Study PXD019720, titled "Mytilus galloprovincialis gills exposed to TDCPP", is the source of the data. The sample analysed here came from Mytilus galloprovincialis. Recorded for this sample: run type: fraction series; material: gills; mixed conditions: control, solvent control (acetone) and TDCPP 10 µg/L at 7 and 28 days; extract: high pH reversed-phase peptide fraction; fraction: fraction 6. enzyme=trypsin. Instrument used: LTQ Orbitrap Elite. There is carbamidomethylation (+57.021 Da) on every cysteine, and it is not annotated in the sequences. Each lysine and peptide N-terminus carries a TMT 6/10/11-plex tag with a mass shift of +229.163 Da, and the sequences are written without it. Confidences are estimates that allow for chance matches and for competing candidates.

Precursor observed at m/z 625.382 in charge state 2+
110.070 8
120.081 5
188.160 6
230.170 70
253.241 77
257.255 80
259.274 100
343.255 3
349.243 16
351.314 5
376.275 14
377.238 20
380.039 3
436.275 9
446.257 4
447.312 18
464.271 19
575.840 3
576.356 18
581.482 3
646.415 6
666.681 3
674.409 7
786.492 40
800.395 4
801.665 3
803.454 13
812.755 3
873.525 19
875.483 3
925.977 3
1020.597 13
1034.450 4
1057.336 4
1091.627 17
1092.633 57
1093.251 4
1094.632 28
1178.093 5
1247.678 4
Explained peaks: 376.275: y1 +K | 447.312: y2 +A | 576.356: y3 +E | 786.492: y5 +PI | 873.525: y6 +S | 377.238: b1 +F | 464.271: b2 +S | 674.409: b4 +PI | 803.454: b5 +E | 446.257: b2-18 | 349.243: a1 | 436.275: a2 | 646.415: a4 | 120.081: imm. F | 230.170: intact tag
ID: FSPIEAK - confident, 98%
Modified residues: only the fixed ones
Elemental formula: C53[13C]8H98N10[15N]2O15
Theoretical neutral mass: 1248.7484 Da
Explained intensity: 39%
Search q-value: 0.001
Residues the ladder does not order: P3-I4